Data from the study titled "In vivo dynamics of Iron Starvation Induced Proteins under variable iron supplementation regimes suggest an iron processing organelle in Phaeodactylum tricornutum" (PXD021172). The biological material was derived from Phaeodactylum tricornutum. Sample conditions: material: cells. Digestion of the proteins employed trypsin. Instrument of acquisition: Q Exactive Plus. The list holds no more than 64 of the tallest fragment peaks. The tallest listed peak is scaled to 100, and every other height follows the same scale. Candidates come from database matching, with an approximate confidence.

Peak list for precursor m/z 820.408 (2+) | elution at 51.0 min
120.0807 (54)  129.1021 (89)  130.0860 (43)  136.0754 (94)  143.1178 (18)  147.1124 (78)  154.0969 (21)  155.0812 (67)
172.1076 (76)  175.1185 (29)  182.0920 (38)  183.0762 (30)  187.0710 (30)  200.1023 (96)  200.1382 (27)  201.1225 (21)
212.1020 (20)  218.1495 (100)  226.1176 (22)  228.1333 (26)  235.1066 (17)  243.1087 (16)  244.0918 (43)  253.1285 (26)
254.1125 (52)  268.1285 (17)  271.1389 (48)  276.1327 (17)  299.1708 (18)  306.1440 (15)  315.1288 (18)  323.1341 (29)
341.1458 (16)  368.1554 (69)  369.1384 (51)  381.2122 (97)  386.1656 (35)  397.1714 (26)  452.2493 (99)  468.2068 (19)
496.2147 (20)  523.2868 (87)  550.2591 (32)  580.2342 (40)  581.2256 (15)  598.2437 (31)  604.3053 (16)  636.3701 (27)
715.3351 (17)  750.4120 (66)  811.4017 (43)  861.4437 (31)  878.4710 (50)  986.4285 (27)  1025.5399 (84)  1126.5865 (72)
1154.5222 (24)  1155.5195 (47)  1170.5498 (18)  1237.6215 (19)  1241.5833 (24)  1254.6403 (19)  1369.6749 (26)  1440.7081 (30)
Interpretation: QAADQTFQNLAAYAK
Match confidence: high, 99%
Modified residues: none
Monoisotopic mass: 1638.8002 Da
Share of listed intensity explained: 82%
Bond coverage: 13 of 14
Protein match: phosphoenolpyruvate carboxylase (ptpepc2, F1SXA2)
Neutral mass: 1638.801 Da
Fragment ions: y2 218.1495; y4 452.2493; y3 381.2122; b2 200.1023; imm(Y) 136.0754; y1-H2O 129.1021; y5 523.2868; y9 1025.5399; y1 147.1124; a2 172.1076; y10 1126.5865; b4-H2O 368.1554; y7 750.4120; imm(F) 120.0807; b3-NH3 254.1125; b4-NH3 369.1384; y8 878.4710; b3 271.1389; internal DQ 244.0918; precursor-H2O++ 811.4017; y1-NH3 130.0860; b2-H2O 182.0920; b4 386.1656; b6-NH3 598.2437; y8-NH3 861.4437; y13 1440.7081; internal AD 187.0710; b2-NH3 183.0762; y6 636.3701; b9-H2O 986.4285; y2-H2O 200.1382; y12 1369.6749; b3-H2O 253.1285; internal NL 228.1333; b12-H2O 1241.5833; y2-NH3 201.1225; b5-H2O 496.2147; y11-NH3 1237.6215; y11 1254.6403; b11-H2O 1170.5498; internal NLA 299.1708; internal ADQ 315.1288; internal FQ 276.1327; internal AY 235.1066; internal QN 243.1087; internal AAY 306.1440